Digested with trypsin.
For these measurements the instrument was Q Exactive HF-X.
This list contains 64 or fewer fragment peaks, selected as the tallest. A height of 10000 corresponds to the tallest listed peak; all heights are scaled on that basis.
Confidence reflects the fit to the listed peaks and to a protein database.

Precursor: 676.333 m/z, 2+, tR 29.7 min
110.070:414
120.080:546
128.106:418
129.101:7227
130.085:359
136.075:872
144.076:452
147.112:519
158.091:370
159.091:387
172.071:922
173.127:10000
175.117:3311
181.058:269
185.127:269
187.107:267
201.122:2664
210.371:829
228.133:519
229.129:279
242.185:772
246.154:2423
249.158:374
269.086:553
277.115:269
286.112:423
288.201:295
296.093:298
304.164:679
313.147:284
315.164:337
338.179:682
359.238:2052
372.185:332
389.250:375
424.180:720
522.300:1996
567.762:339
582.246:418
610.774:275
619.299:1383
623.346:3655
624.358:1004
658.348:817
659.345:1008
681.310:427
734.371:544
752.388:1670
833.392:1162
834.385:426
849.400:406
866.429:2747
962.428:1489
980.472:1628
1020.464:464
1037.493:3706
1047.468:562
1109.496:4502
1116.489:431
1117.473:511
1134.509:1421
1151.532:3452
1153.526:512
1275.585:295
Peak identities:
mz,ion
175.117,y1
246.154,y2
359.238,y3
522.300,y4
623.346,y5
752.388,y6
866.429,y7
980.472,y8
1037.493,y9
1151.532,y10
201.122,b2
315.164,b3
372.185,b4
158.091,y1-NH3
229.129,y2-NH3
734.371,y6-H2O
849.400,y7-NH3
1020.464,y9-NH3
1134.509,y10-NH3
567.762,y10-NH3 2+
173.127,a2
144.076,internal-NG-CO
172.071,internal-NG
185.127,internal-LA
228.133,internal-LN
286.112,internal-NGN
136.075,immonium Y
Potential peptides: {"SLNGNNETYLAR": "confident"}
PTMs: none
Elemental formula: C56H90N18O21
Calculated monoisotopic mass: 1350.6528 Da
Intensity explained: 60%
Cleavages seen: 10 of 11
Cleavage: one end was not made by the enzyme
Order not fixed by the main ion series: S1-L2